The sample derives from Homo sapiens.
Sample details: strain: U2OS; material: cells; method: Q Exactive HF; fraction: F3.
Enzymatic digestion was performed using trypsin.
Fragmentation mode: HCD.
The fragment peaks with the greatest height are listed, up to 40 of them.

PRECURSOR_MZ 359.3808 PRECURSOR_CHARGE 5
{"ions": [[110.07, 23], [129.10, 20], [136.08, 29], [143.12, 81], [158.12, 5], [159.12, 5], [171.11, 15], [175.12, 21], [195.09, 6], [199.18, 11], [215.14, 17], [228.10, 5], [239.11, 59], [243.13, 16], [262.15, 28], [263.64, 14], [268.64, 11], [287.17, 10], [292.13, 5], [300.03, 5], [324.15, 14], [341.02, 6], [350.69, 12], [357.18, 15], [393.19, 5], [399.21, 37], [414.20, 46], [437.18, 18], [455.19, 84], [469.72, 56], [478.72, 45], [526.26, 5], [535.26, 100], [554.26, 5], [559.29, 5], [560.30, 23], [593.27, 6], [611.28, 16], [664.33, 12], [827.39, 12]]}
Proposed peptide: THTDVGLLEYQHHSR (prob. 99%)
Modifications: none | Elemental formula: C77H117N25O25 | Monoisotopic mass: 1791.8652 Da | Intensity explained: 86% | Observed mass: 1791.868 Da | Order not fixed by the main ion series: T1-H2, T3-D4
Peak identities: 110.07 [H immonium]; 136.08 [Y immonium]; 143.12 [internal GL-CO]; 171.11 [internal GL]; 175.12 [y1]; 215.14 [internal LE-CO]; 228.10 [b4^2+]; 239.11 [b2]; 243.13 [internal LE]; 262.15 [y2]; 268.64 [y4^2+]; 292.13 [internal YQ]; 324.15 [y5-NH3^2+]; 357.18 [y8^3+]; 399.21 [y3]; 414.20 [y6^2+]; 437.18 [b4-H2O]; 455.19 [b4]; 469.72 [y7-H2O^2+]; 478.72 [y7^2+]; 526.26 [y8-H2O^2+]; 535.26 [y8^2+]; 554.26 [b5]; 593.27 [b6-H2O]; 611.28 [b6]; 664.33 [y5]; 827.39 [y6]